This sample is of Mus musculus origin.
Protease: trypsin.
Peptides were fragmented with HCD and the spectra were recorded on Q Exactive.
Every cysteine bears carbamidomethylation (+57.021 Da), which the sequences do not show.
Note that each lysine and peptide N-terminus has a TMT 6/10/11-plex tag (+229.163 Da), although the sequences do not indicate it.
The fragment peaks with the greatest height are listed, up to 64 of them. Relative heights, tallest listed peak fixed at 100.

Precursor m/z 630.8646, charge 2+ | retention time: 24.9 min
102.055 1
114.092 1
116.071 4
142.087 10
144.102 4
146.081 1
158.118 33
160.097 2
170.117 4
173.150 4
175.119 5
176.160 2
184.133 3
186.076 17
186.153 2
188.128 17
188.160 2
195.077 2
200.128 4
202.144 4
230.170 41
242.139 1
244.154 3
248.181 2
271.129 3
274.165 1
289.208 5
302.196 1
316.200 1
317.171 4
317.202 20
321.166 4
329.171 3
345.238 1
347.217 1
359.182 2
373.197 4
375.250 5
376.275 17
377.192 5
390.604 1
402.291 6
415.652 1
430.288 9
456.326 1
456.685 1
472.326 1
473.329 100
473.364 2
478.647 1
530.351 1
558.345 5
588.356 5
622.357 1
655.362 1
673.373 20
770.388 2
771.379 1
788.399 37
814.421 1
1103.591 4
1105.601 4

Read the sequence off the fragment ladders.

The precursor at m/z 630.8646, charge 2+, has a neutral mass of 1259.715 Da.

The y ladder begins at 19.018 (water plus a proton) and is read from the C-terminus:
y1 376.275: +357.257 = K(+229.16)
y2 473.329: +97.054 = P
y3 588.356: +115.027 = D
MH+ exceeds the last y ion by 672.37, corresponding to a gap of unknown composition

b series from the N-terminal end, starting value H+ (1.007):
b1 317.202: +316.195 = S with the terminal +229.16
b2 430.288: +113.086 = L/I
b3 558.345: +128.057 = Q
b4 673.373: +115.028 = D
b5 788.399: +115.026 = D
How far from the last b ion to MH+ minus water? 454.31 = perhaps K(+229.16) + P (order unknown)

matched_peptide = SLQDDPK; calculated_mass = 1259.713 Da. The mass differences alone cannot distinguish L from I.

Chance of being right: 99%
Fragment matches:
230.170: cleaved tag
289.208: a1
317.202: b1
376.275: y1
402.291: a2
430.288: b2
473.329: y2
530.351: a3
558.345: b3
588.356: y3
622.357: precursor-NH3^2
655.362: b4-H2O
673.373: b4
770.388: b5-H2O
771.379: b5-NH3
788.399: b5
814.421: y5-NH3